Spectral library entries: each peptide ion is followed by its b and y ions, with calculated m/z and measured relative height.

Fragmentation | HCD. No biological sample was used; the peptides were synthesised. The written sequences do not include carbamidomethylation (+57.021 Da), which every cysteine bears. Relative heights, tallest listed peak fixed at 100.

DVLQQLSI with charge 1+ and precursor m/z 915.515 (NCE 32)
132.102: 3 [y1]
215.103: 100 [b2]
219.134: 21 [y2]
328.187: 87 [b3]
332.218: 6 [y3]
456.245: 74 [b4]
460.277: 18 [y4]
584.304: 98 [b5]
588.335: 6 [y5]
697.388: 61 [b6]
701.419: 3 [y6]
784.420: 11 [b7]

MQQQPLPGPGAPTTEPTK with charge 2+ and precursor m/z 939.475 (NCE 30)
147.113: 3 [y1]
248.160: 3 [y2]
260.106: 29 [b2]
345.213: 27 [y3]
388.165: 24 [b3]
474.256: 2 [y4]
499.761: 3 [y10^2]
516.224: 22 [b4]
575.304: 3 [y5]
576.798: 16 [y12^2]
613.276: 4 [b5]
676.351: 1 [y6]
681.867: 3 [y14^2]
726.360: 10 [b6]
773.404: 36 [y7]
844.441: 4 [y8]
998.515: 17 [y10]
1055.537: 9 [y11]
1105.546: 3 [b11]
1152.589: 100 [y12]
1265.674: 5 [y13]
1362.726: 53 [y14]

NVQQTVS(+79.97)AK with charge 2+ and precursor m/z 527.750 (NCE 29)
147.113: 16 [y1]
214.119: 100 [b2]
218.150: 10 [y2]
342.177: 35 [b3]
385.148: 33 [y3]
484.217: 10 [y4]
585.264: 36 [y5]
713.323: 12 [y6]
841.382: 13 [y7]

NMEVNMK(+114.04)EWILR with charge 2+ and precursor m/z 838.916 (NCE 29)
175.119: 28 [y1]
246.091: 95 [b2]
288.203: 28 [y2]
375.133: 86 [b3]
401.287: 23 [y3]
474.202: 21 [b4]
545.297: 7 [y7^2]
587.366: 29 [y4]
588.245: 9 [b5]
602.319: 12 [y8^2]
716.409: 51 [y5]
719.285: 8 [b6]
781.895: 19 [y11^2]
958.547: 52 [y6]
1089.587: 39 [y7]
1203.630: 100 [y8]
1302.699: 47 [y9]
1431.741: 26 [y10]

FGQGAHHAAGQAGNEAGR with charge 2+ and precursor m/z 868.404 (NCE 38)
175.119: 10 [y1]
205.097: 1 [b2]
232.140: 4 [y2]
303.178: 20 [y3]
333.156: 4 [b3]
390.177: 3 [b4]
432.220: 5 [y4]
461.214: 5 [b5]
531.747: 1 [b11^2]
546.263: 4 [y5]
567.265: 1 [b12^2]
569.771: 16 [y12^2]
598.273: 30 [b6]
603.284: 11 [y6]
638.300: 16 [y13^2]
652.798: 2 [b14^2]
674.322: 14 [y7]
702.330: 5 [y15^2]
717.319: 6 [b15^2]
735.332: 21 [b7]
794.870: 7 [y17^2]
802.380: 6 [y8]
806.369: 16 [b8]
859.402: 46 [y9]
877.406: 7 [b9]
930.439: 61 [y10]
934.428: 3 [b10]
1001.476: 100 [y11]
1062.486: 4 [b11]
1138.535: 77 [y12]
1275.594: 13 [y13]
1403.652: 3 [y15]

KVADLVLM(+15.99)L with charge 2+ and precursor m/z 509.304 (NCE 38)
132.102: 19 [y1]
228.171: 5 [b2]
279.137: 46 [y2]
299.208: 7 [b3]
313.697: 1 [b6^2]
392.221: 8 [y3]
414.235: 16 [b4]
527.319: 44 [b5]
626.387: 100 [b6]
739.471: 46 [b7]
886.507: 2 [b8]

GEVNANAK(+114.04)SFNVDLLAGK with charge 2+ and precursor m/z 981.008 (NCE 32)
147.113: 15 [y1]
187.071: 36 [b2]
204.134: 54 [y2]
275.171: 86 [y3]
286.140: 19 [b3]
388.255: 52 [y4]
400.183: 9 [b4]
471.220: 21 [b5]
501.340: 32 [y5]
585.263: 5 [b6]
616.366: 40 [y6]
653.362: 5 [y11^2]
656.300: 21 [b7]
673.328: 4 [b12^2]
688.880: 4 [y12^2]
715.435: 18 [y7]
730.842: 3 [b13^2]
745.902: 2 [y13^2]
781.420: 7 [y14^2]
787.384: 4 [b14^2]
829.478: 26 [y8]
838.442: 4 [y15^2]
898.438: 9 [b8]
976.546: 31 [y9]
1063.578: 100 [y10]
1246.581: 2 [b11]
1305.716: 37 [y11]
1376.753: 28 [y12]
1460.676: 3 [b13]
1490.796: 23 [y13]
1561.833: 10 [y14]
1675.876: 4 [y15]

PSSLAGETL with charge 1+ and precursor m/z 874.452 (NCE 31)
185.092: 20 [b2]
233.150: 29 [y2]
272.124: 100 [b3]
385.208: 80 [b4]
456.245: 68 [b5]
642.309: 64 [b7]
743.357: 22 [b8]

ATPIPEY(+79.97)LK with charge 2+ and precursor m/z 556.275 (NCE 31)
173.092: 6 [b2]
270.145: 2 [b3]
365.165: 14 [y5^2]
470.233: 9 [y7^2]
503.227: 3 [y3]
520.757: 1 [y8^2]
632.269: 1 [y4]
729.322: 100 [y5]
842.406: 3 [y6]
939.459: 13 [y7]

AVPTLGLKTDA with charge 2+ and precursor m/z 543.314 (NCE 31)
171.113: 19 [b2]
205.082: 3 [y2]
306.130: 2 [y3]
369.213: 3 [b4]
434.225: 7 [y4]
458.261: 100 [y9^2]
482.297: 3 [b5]
547.309: 3 [y5]
604.330: 17 [y6]
717.414: 20 [y7]
818.462: 12 [y8]
915.515: 12 [y9]

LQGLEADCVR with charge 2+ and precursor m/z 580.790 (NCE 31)
175.119: 8 [y1]
242.150: 27 [b2]
274.187: 3 [y2]
299.171: 16 [b3]
434.218: 12 [y3]
524.248: 2 [y9^2]
549.245: 8 [y4]
620.282: 21 [y5]
749.325: 33 [y6]
862.409: 9 [y7]
919.430: 100 [y8]
1047.489: 3 [y9]

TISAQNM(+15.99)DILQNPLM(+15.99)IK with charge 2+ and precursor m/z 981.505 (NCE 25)
147.113: 10 [y1]
215.139: 17 [b2]
260.197: 21 [y2]
302.171: 8 [b3]
373.208: 5 [b4]
407.232: 25 [y3]
501.267: 10 [b5]
520.316: 5 [y4]
615.310: 6 [b6]
617.369: 100 [y5]
674.354: 1 [y11^2]
731.412: 63 [y6]
762.345: 6 [b7]
795.405: 20 [y13^2]
830.923: 22 [y14^2]
859.471: 43 [y7]
874.440: 51 [y15^2]
877.372: 9 [b8]
930.982: 1 [y16^2]
972.555: 63 [y8]
990.456: 15 [b9]
1085.639: 13 [y9]
1103.540: 8 [b10]
1200.666: 25 [y10]
1231.599: 10 [b11]
1345.642: 15 [b12]
1347.701: 16 [y11]
1461.744: 33 [y12]
1555.778: 3 [b14]
1589.803: 8 [y13]
1660.840: 2 [y14]
1702.814: 2 [b15]
1747.872: 5 [y15]

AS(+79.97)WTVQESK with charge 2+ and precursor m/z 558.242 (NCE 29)
147.113: 12 [y1]
234.145: 24 [y2]
239.043: 6 [b2]
363.187: 13 [y3]
491.246: 32 [y4]
590.314: 55 [y5]
691.362: 100 [y6]
877.441: 14 [y7]

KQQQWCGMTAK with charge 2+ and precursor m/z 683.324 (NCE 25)
147.113: 46 [y1]
218.150: 36 [y2]
257.161: 26 [b2]
319.198: 36 [y3]
350.182: 4 [b5^2]
385.219: 17 [b3]
450.238: 6 [y4]
491.218: 4 [y8^2]
507.260: 36 [y5]
513.278: 10 [b4]
574.752: 14 [b9^2]
610.271: 70 [b10^2]
619.276: 53 [y10^2]
667.290: 51 [y6]
699.357: 13 [b5]
853.370: 54 [y7]
859.388: 18 [b6]
916.409: 5 [b7]
981.428: 44 [y8]
1047.450: 24 [b8]
1109.487: 100 [y9]
1148.498: 22 [b9]
1219.535: 34 [b10]
1237.545: 63 [y10]